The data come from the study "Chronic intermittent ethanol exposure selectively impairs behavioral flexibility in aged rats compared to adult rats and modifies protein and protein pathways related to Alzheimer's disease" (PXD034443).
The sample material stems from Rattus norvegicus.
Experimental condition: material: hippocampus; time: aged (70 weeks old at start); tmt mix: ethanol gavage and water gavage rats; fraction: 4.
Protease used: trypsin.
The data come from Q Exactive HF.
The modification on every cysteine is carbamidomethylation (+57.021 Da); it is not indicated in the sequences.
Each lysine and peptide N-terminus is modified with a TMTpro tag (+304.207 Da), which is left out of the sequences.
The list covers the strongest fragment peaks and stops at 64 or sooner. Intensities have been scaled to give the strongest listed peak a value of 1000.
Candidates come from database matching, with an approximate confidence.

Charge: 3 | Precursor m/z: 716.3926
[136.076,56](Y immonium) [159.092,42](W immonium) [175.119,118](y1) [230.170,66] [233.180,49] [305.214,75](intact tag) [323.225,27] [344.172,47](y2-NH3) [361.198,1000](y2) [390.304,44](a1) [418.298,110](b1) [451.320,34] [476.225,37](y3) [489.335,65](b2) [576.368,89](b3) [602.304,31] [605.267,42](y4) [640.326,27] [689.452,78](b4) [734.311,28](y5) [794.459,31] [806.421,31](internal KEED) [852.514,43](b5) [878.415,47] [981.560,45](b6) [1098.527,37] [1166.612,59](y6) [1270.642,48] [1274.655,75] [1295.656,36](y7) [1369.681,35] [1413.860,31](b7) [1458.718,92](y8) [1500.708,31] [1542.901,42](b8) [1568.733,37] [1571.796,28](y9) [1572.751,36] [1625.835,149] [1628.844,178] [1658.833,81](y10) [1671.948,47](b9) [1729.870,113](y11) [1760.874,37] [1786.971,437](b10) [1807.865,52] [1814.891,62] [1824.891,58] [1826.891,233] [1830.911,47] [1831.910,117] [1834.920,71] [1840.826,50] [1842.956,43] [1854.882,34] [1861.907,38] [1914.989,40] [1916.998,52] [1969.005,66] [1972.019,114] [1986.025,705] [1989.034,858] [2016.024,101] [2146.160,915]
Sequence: LASIYEKEEDWR
Assignment confidence: 99%
Also possible: none found
Monoisotopic mass: 2146.1556 Da
Intensity explained: 39%
Cleavages seen: 11 of 11
Protein's organism: Rattus norvegicus
Residues whose order the peaks leave open: none